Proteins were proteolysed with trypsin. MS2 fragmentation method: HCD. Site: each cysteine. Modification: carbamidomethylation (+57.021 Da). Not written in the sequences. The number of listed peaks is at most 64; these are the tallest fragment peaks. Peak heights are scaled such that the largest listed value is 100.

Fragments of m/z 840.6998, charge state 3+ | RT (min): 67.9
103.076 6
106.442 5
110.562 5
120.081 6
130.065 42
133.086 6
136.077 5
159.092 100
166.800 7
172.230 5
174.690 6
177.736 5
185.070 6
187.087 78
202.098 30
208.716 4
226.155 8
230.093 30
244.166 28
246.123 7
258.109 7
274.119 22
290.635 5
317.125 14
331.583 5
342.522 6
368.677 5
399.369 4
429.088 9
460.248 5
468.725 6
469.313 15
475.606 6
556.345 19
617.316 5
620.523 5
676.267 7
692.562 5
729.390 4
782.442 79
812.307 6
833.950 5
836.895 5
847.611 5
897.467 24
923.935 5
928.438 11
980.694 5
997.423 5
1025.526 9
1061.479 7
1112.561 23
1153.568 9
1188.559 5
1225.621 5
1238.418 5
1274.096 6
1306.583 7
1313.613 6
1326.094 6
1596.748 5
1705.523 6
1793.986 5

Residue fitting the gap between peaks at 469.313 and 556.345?
The difference is 87.032, which corresponds to serine (S), residue mass 87.032.

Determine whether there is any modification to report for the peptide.
Yes - carbamylation on the N-terminus.

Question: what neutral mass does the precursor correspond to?
2519.078 Da, i.e. (m/z − 1.00728) × 3.

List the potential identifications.
[+43.0058]-WSWEDWSDCLSQDPESPKPK
Confidence: very high

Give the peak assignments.
Imm-W	159.092
a1+	202.098
y2-H2O+	226.155
b1+	230.093
y2+	244.166
internal-SW-CO	246.123
internal-SW	274.119
b2+	317.125
y4+	469.313
y5+	556.345
y7+	782.442
y8+	897.467
y9+	1025.526
y10+	1112.561

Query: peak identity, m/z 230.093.
The peak at m/z 230.093 is assigned to b1+, which represents the first residue (W), charge 1+.

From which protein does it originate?
Nuclear cap-binding protein subunit 1 (NCBP1, Q09161), residues 428 to 447.

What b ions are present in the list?
b1 and b2.

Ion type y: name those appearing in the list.
y2, y4, y5, y7, y8, y9 and y10.